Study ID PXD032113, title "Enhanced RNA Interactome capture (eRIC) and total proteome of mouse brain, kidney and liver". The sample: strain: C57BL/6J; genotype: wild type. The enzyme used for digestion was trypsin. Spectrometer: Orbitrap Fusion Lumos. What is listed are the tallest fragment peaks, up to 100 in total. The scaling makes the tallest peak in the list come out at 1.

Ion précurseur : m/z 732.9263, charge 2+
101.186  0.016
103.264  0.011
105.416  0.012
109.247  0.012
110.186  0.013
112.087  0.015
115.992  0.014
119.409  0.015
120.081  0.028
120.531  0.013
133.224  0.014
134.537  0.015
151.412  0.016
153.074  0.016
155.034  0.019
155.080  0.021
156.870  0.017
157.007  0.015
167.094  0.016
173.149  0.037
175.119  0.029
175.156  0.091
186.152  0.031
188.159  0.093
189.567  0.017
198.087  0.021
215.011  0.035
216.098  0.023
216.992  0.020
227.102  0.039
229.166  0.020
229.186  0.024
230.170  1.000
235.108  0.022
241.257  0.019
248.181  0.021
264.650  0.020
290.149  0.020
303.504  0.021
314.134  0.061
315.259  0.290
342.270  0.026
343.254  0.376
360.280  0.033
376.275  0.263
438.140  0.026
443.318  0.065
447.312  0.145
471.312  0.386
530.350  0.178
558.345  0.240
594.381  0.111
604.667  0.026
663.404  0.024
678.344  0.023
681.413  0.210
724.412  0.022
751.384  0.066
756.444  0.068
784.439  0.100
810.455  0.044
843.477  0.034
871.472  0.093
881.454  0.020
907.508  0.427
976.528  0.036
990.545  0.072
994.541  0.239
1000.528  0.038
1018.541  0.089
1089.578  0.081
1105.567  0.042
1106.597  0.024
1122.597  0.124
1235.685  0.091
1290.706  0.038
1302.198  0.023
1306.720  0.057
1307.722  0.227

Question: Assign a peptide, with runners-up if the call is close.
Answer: [TMT6plex]-LQSPESFAK[TMT6plex] - 99%

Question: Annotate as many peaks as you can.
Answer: 230.170 = cleaved tag | 907.508 = y(6) | 471.312 = b(2) | 343.254 = b(1) | 315.259 = a(1) | 376.275 = y(1) | 558.345 = b(3) | 994.541 = y(7) | 681.413 = y(4) | 530.350 = a(3) | 447.312 = y(2) | 1122.597 = y(8) | 594.381 = y(3) | 784.439 = b(5) | 871.472 = b(6) | 1018.541 = b(7) | 1089.578 = b(8) | 990.545 = a(7) | 756.444 = a(5) | 443.318 = a(2) | 314.134 = SPE internal | 810.455 = y(5) | 1105.567 = y(8)-17 | 227.102 = PE internal | 1000.528 = b(7)-18 | 976.528 = y(7)-18 | 843.477 = a(6) | 120.081 = imm(F) | 663.404 = y(4)-18 | 216.098 = QS internal | 235.108 = SF internal | 724.412 = precursor-17^2 | 198.087 = QS-18 internal

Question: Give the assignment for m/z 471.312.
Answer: You are looking at b(2) at m/z 471.312, which corresponds to the first 2 residues (LQ), charge 1+.

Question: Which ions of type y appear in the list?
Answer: y1, y2, y3, y4, y5, y6, y7 and y8.

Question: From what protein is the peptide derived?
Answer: Roquin-2 (Rc3h2, P0C090), residues 321 to 329.

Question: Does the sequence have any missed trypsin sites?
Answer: No missed cleavages.